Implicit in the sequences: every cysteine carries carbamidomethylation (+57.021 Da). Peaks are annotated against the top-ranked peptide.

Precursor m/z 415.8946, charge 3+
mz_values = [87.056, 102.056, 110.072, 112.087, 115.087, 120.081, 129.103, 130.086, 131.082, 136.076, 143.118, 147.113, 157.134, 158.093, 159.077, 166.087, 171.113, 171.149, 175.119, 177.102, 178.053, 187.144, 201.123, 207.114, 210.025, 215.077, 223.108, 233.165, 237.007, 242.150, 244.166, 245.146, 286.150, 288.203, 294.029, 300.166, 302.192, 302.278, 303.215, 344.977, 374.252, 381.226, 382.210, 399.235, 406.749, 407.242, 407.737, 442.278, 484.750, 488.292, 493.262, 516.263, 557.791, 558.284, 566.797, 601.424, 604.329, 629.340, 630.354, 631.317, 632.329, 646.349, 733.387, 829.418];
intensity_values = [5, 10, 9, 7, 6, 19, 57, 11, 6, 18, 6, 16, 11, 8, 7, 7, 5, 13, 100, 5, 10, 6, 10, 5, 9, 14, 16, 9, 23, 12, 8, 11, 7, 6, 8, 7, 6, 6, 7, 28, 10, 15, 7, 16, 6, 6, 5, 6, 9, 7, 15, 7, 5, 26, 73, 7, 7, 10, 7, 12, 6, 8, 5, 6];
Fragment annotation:
87.056: imm(N)
102.056: imm(E)
112.087: imm(R-NH3)
120.081: imm(F)
158.093: y1-NH3+
175.119: y1+
233.165: a2+
300.166: y5-H2O++
303.215: y2+
374.252: y3+
484.750: y8-NH3++
488.292: y4+
493.262: y8++
557.791: y9-H2O++
558.284: y9-NH3++
566.797: y9++
629.340: b5+
829.418: y7+
Putative peptide: LFRPDENAKR [high]
Modifications: none | Chemical formula: C54H88N18O16 | Precursor error: -0.5 ppm | Explained intensity: 41% | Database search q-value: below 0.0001 | Source protein: Branched chain amino acid aminotransferase (BCAT1, D8LT73) | Position in protein: 85-94 | Organism: Ectocarpus siliculosus | Order not shown by the fragments: P4-D5

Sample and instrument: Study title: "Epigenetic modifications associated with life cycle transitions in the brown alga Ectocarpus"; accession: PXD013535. Sample species: Ectocarpus siliculosus. Sample conditions: strain: Ec32; material: histones from isolated nuclei; extract: acid-extracted histones, SDS-PAGE gel band, protease digest. The protease here was trypsin. The instrument was Q Exactive HF-X, and the fragmentation method was HCD.